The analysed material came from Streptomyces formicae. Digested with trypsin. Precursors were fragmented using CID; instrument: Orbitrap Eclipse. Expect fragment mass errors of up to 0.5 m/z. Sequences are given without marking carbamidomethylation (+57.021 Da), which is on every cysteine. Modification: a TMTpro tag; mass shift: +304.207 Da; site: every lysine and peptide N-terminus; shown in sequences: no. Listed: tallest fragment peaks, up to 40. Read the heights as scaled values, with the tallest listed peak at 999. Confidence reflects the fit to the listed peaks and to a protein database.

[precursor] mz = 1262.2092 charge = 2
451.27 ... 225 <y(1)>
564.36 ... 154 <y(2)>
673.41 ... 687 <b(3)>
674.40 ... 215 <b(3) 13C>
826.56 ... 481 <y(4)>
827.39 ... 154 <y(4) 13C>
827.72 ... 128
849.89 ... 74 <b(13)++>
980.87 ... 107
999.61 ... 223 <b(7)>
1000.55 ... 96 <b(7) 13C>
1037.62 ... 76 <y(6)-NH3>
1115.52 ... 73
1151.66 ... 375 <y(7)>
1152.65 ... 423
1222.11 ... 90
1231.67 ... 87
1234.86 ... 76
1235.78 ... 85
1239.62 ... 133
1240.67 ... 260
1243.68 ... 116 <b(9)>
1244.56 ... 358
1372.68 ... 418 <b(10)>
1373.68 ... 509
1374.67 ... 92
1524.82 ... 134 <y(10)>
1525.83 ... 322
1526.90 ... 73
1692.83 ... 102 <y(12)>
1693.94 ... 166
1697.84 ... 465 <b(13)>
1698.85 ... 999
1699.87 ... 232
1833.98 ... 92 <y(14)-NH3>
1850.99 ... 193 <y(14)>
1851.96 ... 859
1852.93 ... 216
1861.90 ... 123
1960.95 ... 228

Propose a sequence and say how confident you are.
RPDGTPAPFEPLDYVLK
Probability correct: 99%
Not ruled out: none close

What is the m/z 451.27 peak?
m/z 451.27: y(1), the last residue (K), charge 1+.

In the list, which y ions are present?
y1, y2, y4, y7, y10, y12 and y14.

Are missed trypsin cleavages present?
No missed cleavages.